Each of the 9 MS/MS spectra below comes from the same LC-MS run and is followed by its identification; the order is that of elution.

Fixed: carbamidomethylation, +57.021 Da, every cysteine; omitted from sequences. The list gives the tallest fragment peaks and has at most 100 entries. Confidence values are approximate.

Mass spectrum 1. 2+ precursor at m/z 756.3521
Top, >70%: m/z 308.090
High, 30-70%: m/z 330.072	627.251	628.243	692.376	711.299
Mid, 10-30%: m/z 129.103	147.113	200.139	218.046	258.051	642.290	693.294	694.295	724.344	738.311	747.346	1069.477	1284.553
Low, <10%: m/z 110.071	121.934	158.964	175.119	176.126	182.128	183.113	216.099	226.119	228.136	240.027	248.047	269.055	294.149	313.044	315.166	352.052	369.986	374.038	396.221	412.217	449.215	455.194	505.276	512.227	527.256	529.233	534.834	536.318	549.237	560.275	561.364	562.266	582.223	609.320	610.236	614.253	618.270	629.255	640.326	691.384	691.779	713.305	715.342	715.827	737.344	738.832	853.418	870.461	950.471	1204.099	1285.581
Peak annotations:
* 147.113 = y1
* 536.318 = y4
* 853.418 = y7
* 1069.477 = y9
* 1284.553 = y11
* 228.136 = b2
* 315.166 = b3
* 129.103 = y1-H2O
* 200.139 = a2
* 747.346 = parent-H2O²⁺
Top candidate: QVSQSEDSDFNKK [high]
Formula: C62H98N18O26; Measured neutral mass: 1510.690 Da; Stretches of unproven order: Q1-V2, S5-E6, D7-D9, F10-K12

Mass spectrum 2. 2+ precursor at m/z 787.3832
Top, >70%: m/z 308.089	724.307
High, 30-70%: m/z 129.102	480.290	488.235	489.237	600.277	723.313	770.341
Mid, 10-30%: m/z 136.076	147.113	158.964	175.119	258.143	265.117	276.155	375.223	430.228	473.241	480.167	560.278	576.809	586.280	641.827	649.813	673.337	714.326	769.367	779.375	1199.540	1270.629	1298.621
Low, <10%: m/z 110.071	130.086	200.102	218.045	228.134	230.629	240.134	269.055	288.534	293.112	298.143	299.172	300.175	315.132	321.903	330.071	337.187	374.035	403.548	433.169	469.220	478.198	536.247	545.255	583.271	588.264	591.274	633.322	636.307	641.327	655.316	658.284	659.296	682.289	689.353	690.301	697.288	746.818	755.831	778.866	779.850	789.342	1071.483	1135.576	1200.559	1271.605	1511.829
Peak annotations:
* 147.113 = y1
* 276.155 = y2
* 375.223 = y3
* 576.809 = y9²⁺
* 641.327 = y10²⁺
* 293.112 = b2
* 658.284 = b5
* 1071.483 = b8
* 536.247 = b8²⁺
* 1199.540 = b9
* 600.277 = b9²⁺
* 1298.621 = b10
* 649.813 = b10²⁺
* 714.326 = b11²⁺
* 129.102 = y1-H2O
* 130.086 = y1-NH3
* 258.143 = y2-H2O
* 1135.576 = y9-NH3
* 591.274 = b9-H2O²⁺
* 265.117 = a2
* 778.866 = parent-NH3²⁺
* 110.071 = imm. H
* 136.076 = imm. Y
* 641.827 = y10²⁺ iso1
Top candidate: YEEHVREQQVEK [very high]
Formula: C67H104N20O24; Measured neutral mass: 1572.752 Da; Stretches of unproven order: Y1-E2, H4-V5, R6-Q8

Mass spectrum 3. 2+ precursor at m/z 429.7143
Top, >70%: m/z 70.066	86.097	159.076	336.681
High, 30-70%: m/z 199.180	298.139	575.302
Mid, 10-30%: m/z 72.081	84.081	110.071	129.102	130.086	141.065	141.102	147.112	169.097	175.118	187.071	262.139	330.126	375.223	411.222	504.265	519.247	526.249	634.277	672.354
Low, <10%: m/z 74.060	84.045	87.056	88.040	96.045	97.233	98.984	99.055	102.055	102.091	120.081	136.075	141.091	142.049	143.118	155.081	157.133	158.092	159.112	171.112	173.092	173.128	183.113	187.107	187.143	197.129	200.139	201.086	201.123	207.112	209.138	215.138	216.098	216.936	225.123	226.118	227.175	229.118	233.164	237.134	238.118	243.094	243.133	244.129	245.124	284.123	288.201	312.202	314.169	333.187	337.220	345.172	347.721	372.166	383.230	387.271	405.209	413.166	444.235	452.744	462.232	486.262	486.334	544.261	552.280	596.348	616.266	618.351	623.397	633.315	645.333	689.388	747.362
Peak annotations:
* 147.112 = y1
* 262.139 = y2
* 375.223 = y3
* 504.265 = y4
* 575.302 = y5
* 672.354 = y6
* 336.681 = y6²⁺
* 187.071 = b2
* 284.123 = b3
* 129.102 = y1-H2O
* 130.086 = y1-NH3
* 244.129 = y2-H2O
* 88.040 = a1
* 159.076 = a2
* 141.102 = int(AP-CO)
* 169.097 = int(AP)
* 173.092 = int(AE-CO)
* 201.086 = int(AE)
* 201.123 = int(LD-CO)
* 215.138 = int(EL-CO)
* 225.123 = int(EL-H2O)
* 229.118 = int(LD)
* 243.133 = int(EL)
* 298.139 = int(PAE)
* 314.169 = int(AEL)
* 411.222 = int(PAEL)
* 526.249 = int(PAELD)
* 70.066 = imm. P
* 84.045 = imm. E-H2O
* 84.081 = imm. K-NH3
* 86.097 = imm. L/I
* 102.055 = imm. E
Top candidate: DAPAELDK [very high]
Formula: C36H59N9O15; Measured neutral mass: 857.414 Da; Stretches of unproven order: D1-A2

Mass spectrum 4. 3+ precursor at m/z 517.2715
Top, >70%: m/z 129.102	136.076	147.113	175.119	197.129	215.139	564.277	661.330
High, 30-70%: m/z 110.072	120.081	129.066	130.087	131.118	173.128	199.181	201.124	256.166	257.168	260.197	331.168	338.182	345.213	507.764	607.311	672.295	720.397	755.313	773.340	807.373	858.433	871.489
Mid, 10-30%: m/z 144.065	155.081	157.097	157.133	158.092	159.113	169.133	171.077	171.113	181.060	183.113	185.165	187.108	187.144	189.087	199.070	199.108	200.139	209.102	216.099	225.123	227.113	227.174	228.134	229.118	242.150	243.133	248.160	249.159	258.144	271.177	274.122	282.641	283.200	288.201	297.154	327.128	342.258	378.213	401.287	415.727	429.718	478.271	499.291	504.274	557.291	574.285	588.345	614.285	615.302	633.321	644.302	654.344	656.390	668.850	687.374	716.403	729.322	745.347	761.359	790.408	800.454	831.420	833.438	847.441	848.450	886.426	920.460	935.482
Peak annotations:
* 147.113 = y1
* 248.160 = y2
* 345.213 = y3
* 574.285 = y5
* 687.374 = y6
* 800.454 = y7
* 871.489 = y8
* 654.344 = y12²⁺
* 243.133 = b2
* 129.102 = y1-H2O
* 130.087 = y1-NH3
* 225.123 = b2-H2O
* 215.139 = a2
* 110.072 = imm. H
Top candidate: EINNAHAILNDPTK [very high]
Formula: C66H108N20O23; Measured neutral mass: 1548.793 Da; Stretches of unproven order: E1-I2, N3-H6, N10-D11

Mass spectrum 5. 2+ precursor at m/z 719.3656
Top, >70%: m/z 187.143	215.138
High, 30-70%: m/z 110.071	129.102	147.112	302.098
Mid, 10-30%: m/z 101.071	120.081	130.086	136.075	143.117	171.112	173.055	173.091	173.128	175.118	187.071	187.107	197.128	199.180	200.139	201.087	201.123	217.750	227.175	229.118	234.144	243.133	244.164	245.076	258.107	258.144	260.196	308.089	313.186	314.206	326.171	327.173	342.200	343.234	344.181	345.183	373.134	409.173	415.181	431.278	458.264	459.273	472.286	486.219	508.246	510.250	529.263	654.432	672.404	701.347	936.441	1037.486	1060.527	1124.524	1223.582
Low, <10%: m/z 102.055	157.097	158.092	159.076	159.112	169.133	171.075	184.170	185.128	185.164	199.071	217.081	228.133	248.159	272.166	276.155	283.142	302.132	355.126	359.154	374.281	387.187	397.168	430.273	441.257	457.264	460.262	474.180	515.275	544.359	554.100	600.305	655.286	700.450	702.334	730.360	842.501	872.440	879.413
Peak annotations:
* 147.112 = y1
* 409.173 = y3
* 508.246 = y4
* 879.413 = y8
* 936.441 = y9
* 1037.486 = y10
* 1124.524 = y11
* 1223.582 = y12
* 215.138 = b2
* 314.206 = b3
* 129.102 = y1-H2O
* 130.086 = y1-NH3
* 872.440 = y9-CH4SO
* 1060.527 = y11-CH4SO
* 197.128 = b2-H2O
* 187.143 = a2
* 101.071 = imm. Q
Top candidate: TLVSTGGSVQVM(ox)DK [very high]
Formula: C59H104N16O23S; Measured neutral mass: 1436.717 Da; Stretches of unproven order: T1-L2, G7-Q10, M12-D13

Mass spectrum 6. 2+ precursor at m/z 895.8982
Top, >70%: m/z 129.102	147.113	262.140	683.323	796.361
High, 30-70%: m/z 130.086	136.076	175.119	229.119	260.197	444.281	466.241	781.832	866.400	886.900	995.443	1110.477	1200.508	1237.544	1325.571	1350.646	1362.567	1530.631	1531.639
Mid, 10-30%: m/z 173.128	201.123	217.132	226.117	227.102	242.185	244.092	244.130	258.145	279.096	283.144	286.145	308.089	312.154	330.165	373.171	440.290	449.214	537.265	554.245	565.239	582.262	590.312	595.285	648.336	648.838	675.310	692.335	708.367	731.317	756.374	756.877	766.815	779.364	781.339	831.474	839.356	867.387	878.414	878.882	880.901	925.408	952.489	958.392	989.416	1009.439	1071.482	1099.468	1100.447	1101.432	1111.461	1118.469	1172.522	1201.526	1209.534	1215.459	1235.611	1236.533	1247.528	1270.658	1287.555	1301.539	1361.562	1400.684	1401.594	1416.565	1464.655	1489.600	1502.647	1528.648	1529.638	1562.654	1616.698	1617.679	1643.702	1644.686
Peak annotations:
* 175.119 = y1
* 466.241 = y3
* 595.285 = y4
* 692.335 = y5
* 779.364 = y6
* 866.400 = y7
* 995.443 = y8
* 1110.477 = y9
* 1209.534 = y10
* 683.323 = y11²⁺
* 582.262 = b4
* 796.361 = b6
* 925.408 = b7
* 1099.468 = b9
* 1325.571 = b11
* 1616.698 = b13
* 449.214 = y3-NH3
* 675.310 = y5-NH3
* 565.239 = b4-NH3
* 283.144 = a2
* 886.900 = parent-H2O²⁺
* 136.076 = imm. Y
Top candidate: YFDRVDESSPEYQR [high]
Formula: C78H111N21O28; Measured neutral mass: 1789.782 Da; Stretches of unproven order: Y1-D3, Y12-Q13

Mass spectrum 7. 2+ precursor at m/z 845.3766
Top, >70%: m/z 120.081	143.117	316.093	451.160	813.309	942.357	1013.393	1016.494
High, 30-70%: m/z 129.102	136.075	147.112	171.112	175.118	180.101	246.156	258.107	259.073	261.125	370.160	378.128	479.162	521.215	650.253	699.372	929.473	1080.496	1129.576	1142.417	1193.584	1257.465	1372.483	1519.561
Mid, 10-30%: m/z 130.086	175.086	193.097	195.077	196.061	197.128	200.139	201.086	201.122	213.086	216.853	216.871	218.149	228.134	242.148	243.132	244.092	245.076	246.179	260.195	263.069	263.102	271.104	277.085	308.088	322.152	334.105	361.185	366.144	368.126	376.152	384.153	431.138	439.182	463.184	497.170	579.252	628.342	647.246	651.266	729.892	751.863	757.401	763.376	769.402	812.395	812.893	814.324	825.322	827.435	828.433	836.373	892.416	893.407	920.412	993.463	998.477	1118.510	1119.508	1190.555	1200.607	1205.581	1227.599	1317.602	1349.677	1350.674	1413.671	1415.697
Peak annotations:
* 175.118 = y1
* 322.152 = y2
* 579.252 = y4
* 763.376 = y6
* 892.416 = y7
* 993.463 = y8
* 1080.496 = y9
* 1193.584 = y10
* 1413.671 = y12
* 277.085 = b2
* 334.105 = b3
* 497.170 = b4
* 628.342 = y5-CH4SO
* 699.372 = y6-CH4SO
* 1016.494 = y9-CH4SO
* 1129.576 = y10-CH4SO
* 213.086 = b2-CH4SO
* 259.073 = b2-H2O
* 316.093 = b3-H2O
* 479.162 = b4-H2O
* 836.373 = parent-H2O²⁺
* 368.126 = int(M(ox)GY)
* 136.075 = imm. Y
Top candidate: EM(ox)GYLSTEALQEM(ox)R [very high]
Formula: C69H112N18O27S2; Measured neutral mass: 1688.739 Da; Stretches of unproven order: E1-M2, A9-L10, Q11-E12

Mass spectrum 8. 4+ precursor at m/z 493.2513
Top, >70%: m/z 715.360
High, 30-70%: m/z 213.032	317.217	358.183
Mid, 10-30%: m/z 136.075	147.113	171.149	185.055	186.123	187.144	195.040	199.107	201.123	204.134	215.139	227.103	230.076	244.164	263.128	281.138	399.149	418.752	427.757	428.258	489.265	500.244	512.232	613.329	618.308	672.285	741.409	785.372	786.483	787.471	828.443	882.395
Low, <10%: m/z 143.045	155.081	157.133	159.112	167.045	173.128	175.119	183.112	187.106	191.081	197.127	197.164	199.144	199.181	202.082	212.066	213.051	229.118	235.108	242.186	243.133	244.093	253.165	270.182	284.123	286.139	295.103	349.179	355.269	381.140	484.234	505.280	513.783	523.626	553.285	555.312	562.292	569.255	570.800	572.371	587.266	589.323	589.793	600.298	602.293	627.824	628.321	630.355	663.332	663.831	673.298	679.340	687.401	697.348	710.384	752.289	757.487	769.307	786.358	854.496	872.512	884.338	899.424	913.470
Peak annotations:
* 147.113 = y1
* 204.134 = y2
* 317.217 = y3
* 159.112 = y3²⁺
* 489.265 = y5
* 618.308 = y6
* 715.360 = y7
* 358.183 = y7²⁺
* 828.443 = y8
* 523.626 = y14³⁺
* 230.076 = b2
* 628.321 = b11²⁺
* 186.123 = y2-H2O
* 187.106 = y2-NH3
* 600.298 = y6-H2O
* 697.348 = y7-H2O
* 349.179 = y7-H2O²⁺
* 212.066 = b2-H2O
* 213.051 = b2-NH3
* 769.307 = b7-NH3
* 884.338 = b8-NH3
* 202.082 = a2
* 284.123 = int(PEG)
* 286.139 = int(GDL)
* 355.269 = int(LKL)
* 399.149 = int(PEGD)
* 500.244 = int(DLRD)
* 512.232 = int(PEGDL)
* 569.255 = int(PEGDLG)
Top candidate: DNGDLRDDLKLPEGDLGK [very high]
Formula: C82H136N24O32; Measured neutral mass: 1968.976 Da; Stretches of unproven order: D1-N2, G3-D4, L5-K10, G14-D15

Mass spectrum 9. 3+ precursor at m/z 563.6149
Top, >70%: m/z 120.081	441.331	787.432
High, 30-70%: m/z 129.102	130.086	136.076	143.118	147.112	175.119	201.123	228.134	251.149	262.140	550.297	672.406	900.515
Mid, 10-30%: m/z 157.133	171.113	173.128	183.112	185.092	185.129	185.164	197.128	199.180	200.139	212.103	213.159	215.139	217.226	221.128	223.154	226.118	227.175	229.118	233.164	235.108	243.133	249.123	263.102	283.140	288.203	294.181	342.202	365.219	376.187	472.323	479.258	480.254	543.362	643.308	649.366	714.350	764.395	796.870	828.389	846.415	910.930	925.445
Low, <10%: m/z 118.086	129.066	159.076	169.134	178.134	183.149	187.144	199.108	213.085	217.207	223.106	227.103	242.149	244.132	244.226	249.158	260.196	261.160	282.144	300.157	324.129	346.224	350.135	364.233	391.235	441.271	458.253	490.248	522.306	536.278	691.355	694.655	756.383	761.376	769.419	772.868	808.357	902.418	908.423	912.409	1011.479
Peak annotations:
* 147.112 = y1
* 294.181 = y2
* 365.219 = y3
* 183.112 = y3²⁺
* 643.308 = y5
* 714.350 = y6
* 828.389 = y7
* 925.445 = y8
* 251.149 = b2
* 364.233 = b3
* 479.258 = b4
* 550.297 = b5
* 649.366 = b6
* 764.395 = b7
* 129.102 = y1-H2O
* 130.086 = y1-NH3
* 908.423 = y8-NH3
* 346.224 = b3-H2O
* 223.154 = a2
* 522.306 = a5
* 283.140 = int(PNA)
* 300.157 = int(LDA)
* 342.202 = int(ILD)
* 350.135 = int(AYD)
* 120.081 = imm. F
* 136.076 = imm. Y
Top candidate: HILDAVDPNAYDAFK [very high]
Formula: C77H113N19O24; Measured neutral mass: 1687.823 Da; Stretches of unproven order: H1-I2, Y11-D12
Looks chimeric with: GGIIDEAALLR/2 at m/z 564.32, with y1 175.119, b3 228.134, y2 288.203, y4 472.323, y5 543.362, y6 672.406, y7 787.432, y8 900.515

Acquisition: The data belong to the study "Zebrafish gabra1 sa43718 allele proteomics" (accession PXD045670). The material is from Danio rerio. Proteomics of whole brain homogenates from zebrafish larvae carrying the gabra1 sa43718 nonsense allele compared with wildtype siblings. Pools of nine brains per genotype with two biological replicates were analysed to find proteins with abnormal expression after loss of gabra1 function. Recorded for this sample: material: whole brain homogenate. Protease used: trypsin. Recorded on Q Exactive.